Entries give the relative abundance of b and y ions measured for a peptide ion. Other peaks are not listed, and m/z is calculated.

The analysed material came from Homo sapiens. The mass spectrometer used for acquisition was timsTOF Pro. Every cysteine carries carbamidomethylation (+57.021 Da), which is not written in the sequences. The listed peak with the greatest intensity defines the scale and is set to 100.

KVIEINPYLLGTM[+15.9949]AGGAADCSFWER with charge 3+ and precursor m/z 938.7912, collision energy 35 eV
304.162	49	y2
470.297	38	b4
490.241	66	y3
535.722	50	y8^2
535.816	50	b9^2
571.240	54	y9^2
583.381	20	b5
592.358	60	b10^2
599.751	55	y10^2
628.262	60	y11^2
637.309	30	y4
663.780	100	y12^2
671.392	24	b12^2
697.424	40	b6
724.341	36	y5
737.298	90	y13^2
744.910	63	b13^2
780.429	72	b14^2
787.822	81	y14^2
794.477	39	b7
816.333	81	y15^2
837.450	21	b16^2
872.875	51	y16^2
872.969	36	b17^2
884.372	41	y6
908.487	45	b18^2
957.540	22	b8
966.001	58	b19^2
999.399	37	y7
1010.948	43	y18^2
1059.475	46	y19^2
1070.436	20	y8
1070.625	44	b9
1089.532	36	b21^2
1116.496	54	y20^2
1141.473	19	y9
1183.708	10	b10
1198.495	36	y10
1255.516	33	y11
1256.106	22	b23^2
1326.553	38	y12
1488.813	21	b13

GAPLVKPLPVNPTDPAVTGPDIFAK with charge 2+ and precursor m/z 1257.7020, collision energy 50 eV
339.203	50	b4
365.218	100	y3
438.271	73	b5
663.419	16	b7
776.503	44	b8
848.451	86	y8
1115.609	59	y11
1399.794	61	b14

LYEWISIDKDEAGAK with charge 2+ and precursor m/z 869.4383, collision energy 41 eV
277.155	91	b2
346.208	88	y4
406.197	17	b3
475.251	42	y5
705.361	100	b5
718.373	74	y7
833.400	62	y8
946.484	17	y9
1033.516	38	y10
1263.626	85	b10

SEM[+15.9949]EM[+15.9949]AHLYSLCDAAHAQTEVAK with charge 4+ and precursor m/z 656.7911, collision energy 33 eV
217.082	20	b2
218.150	40	y2
317.218	40	y3
364.117	26	b3
442.235	41	y8^2
446.261	22	y4
477.754	22	y9^2
481.191	20	b8^2
493.160	24	b4
513.272	72	y10^2
547.309	15	y5
562.723	41	b9^2
570.786	42	y11^2
640.195	20	b5
650.801	39	y12^2
662.781	19	b11^2
675.367	35	y6
707.343	21	y13^2
746.404	100	y7
750.859	41	y14^2
800.310	41	b13^2
832.391	48	y15^2
848.291	5	b7
883.463	45	y8
888.933	33	y16^2
954.500	15	y9
957.462	31	y17^2
961.375	4	b8
975.395	12	b17^2
992.981	46	y18^2
1025.537	30	y10
1039.424	31	b18^2
1140.564	19	y11
1154.469	41	b20^2
1211.471	10	b10
1300.595	11	y12
1324.555	6	b11